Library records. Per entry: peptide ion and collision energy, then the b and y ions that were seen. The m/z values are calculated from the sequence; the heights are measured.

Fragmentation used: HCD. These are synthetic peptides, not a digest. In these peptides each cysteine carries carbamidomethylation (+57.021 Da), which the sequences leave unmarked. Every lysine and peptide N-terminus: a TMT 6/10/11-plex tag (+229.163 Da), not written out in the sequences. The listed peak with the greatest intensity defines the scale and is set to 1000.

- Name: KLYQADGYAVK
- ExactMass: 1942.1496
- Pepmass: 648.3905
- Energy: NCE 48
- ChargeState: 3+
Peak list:
294.218 710 b1^2+
350.760 460 b2^2+
376.276 1000 y1
475.344 420 y2
496.321 180 b4^2+
531.839 60 b5^2+
546.381 350 y3
587.428 500 b1
589.353 280 b6^2+
617.863 150 b7^2+
700.512 140 b2
709.445 90 y4
766.466 160 y5
863.576 70 b3
991.634 60 b4
1177.698 70 b6

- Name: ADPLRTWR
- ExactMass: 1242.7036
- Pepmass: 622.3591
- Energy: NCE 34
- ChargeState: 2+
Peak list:
175.119 190 y1
301.207 110 b1
361.198 40 y2
391.740 30 b5^2+
414.746 500 y6^2+
416.234 1000 b2
442.264 20 b6^2+
462.246 60 y3
513.287 50 b3
535.303 20 b7^2+
626.371 100 b4
782.472 20 b5
828.484 290 y6

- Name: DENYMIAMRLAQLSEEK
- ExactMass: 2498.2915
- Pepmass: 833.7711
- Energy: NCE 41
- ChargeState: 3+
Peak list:
345.197 810 b1
376.276 770 y1
474.240 420 b2
505.318 440 y2
588.283 800 b3
634.361 210 y3
651.883 60 y9^2+
677.328 180 b9^2+
717.403 60 y10^2+
721.393 590 y4
751.346 1000 b4
752.921 100 y11^2+
809.463 80 y12^2+
833.418 160 b12^2+
834.477 770 y5
874.984 60 y13^2+
882.386 980 b5
933.476 90 b14^2+
956.515 50 y14^2+
962.536 130 y6
995.471 360 b6
997.997 70 b15^2+
1013.537 60 y15^2+
1033.573 160 y7
1066.508 280 b7
1078.058 90 y16^2+
1146.657 130 y8
1197.548 60 b8

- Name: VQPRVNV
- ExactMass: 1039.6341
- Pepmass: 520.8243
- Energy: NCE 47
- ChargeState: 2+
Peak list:
118.086 20 y1
232.129 70 y2
329.239 550 b1
331.198 20 y3
355.729 220 b4^2+
405.263 20 b5^2+
457.297 1000 b2
487.299 20 y4
554.350 60 b3
584.352 140 y5
712.410 90 y6

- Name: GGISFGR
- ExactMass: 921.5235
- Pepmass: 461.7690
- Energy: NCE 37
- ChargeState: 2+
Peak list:
175.119 1000 y1
232.140 160 y2
287.192 120 b1
344.213 600 b2
379.209 110 y3
457.297 800 b3
466.241 180 y4

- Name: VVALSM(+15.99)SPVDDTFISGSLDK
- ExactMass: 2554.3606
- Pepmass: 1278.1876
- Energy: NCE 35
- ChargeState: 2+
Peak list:
329.239 660 b1
376.276 1000 y1
428.307 610 b2
491.303 180 y2
499.344 980 b3
604.387 140 y3
612.428 680 b4
691.419 130 y4
699.460 440 b5
748.440 300 y5
835.472 610 y6
846.496 120 b6
933.528 220 b7
948.556 250 y7
1095.625 160 y8
1129.649 50 b9
1196.672 380 y9
1244.676 90 b10
1311.699 370 y10
1359.703 60 b11
1426.726 170 y11
1525.795 50 y12
1607.819 40 b13
1622.848 470 y13
1709.880 210 y14
1720.903 40 b14
1943.947 40 y16

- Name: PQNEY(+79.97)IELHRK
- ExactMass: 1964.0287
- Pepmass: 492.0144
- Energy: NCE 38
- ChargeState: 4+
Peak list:
266.692 60 y2^2+
327.223 40 b1
335.222 160 y3^2+
342.220 10 y6^3+
376.276 180 y1
391.764 410 y4^2+
455.282 560 b2
456.285 1000 y5^2+
512.827 830 y6^2+
532.377 10 y2
569.324 280 b3
634.342 470 y7^2+
669.436 10 y3
698.367 170 b4
698.863 110 y8^2+
755.884 60 y9^2+
941.397 30 b5

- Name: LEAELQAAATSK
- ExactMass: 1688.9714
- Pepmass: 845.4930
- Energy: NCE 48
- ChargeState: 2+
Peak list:
343.254 550 b1
376.276 270 y1
463.308 240 y2
472.297 900 b2
543.334 510 b3
564.355 150 y3
635.393 110 y4
672.377 1000 b4
706.430 80 y5
777.467 80 y6
785.461 260 b5
913.519 220 b6
984.556 70 b7
1055.593 30 b8

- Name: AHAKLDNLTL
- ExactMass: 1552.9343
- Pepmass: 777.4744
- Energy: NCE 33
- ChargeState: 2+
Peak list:
233.150 20 y2
301.207 170 b1
438.266 110 b2
490.326 130 b5^2+
509.303 60 b3
547.840 1000 b6^2+
604.861 490 b7^2+
627.374 60 y9^2+
661.403 580 b8^2+
711.927 360 b9^2+
866.561 10 b4
1045.646 50 y7
1094.672 10 b6
1116.683 60 y8
1208.715 10 b7
1253.741 70 y9

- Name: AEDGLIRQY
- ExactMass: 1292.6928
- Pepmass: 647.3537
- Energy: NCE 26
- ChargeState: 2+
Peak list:
182.081 20 y1
301.207 50 b1
310.140 30 y2
430.250 110 b2
466.241 20 y3
492.787 260 b7^2+
545.277 870 b3
556.817 140 b8^2+
602.298 30 b4
715.382 130 b5
749.430 1000 y6
828.466 120 b6
864.457 130 y7
993.500 70 y8

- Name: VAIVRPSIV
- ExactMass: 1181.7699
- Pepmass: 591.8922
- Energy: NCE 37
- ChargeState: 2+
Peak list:
231.170 250 y2
329.239 781 b1
384.768 938 b5^2+
400.276 469 b2
415.255 344 y4
433.295 62 b6^2+
476.811 281 b7^2+
513.360 969 b3
533.353 250 b8^2+
571.356 94 y5
612.428 562 b4
670.425 188 y6
768.529 94 b5
783.509 188 y7
854.546 1000 y8

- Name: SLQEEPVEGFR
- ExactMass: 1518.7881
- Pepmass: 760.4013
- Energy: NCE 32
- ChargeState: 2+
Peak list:
175.119 420 y1
317.202 450 b1
322.187 40 y2
379.209 770 y3
430.286 320 b2
508.251 80 y4
558.345 350 b3
607.320 20 y5
687.387 500 b4
704.373 870 y6
816.430 1000 b5
833.415 280 y7
913.483 90 b6
962.458 190 y8
1012.551 180 b7
1090.516 210 y9
1141.594 260 b8
1198.615 100 b9
1203.600 200 y10
1345.684 110 b10

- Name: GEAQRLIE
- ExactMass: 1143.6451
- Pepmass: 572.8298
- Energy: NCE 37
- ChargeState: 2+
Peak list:
148.060 90 y1
261.145 140 y2
287.192 70 b1
386.219 1000 b5^2+
416.234 360 b2
442.761 460 b6^2+
487.271 390 b3
499.303 420 b7^2+
615.330 210 b4
729.425 310 y6
858.468 70 y7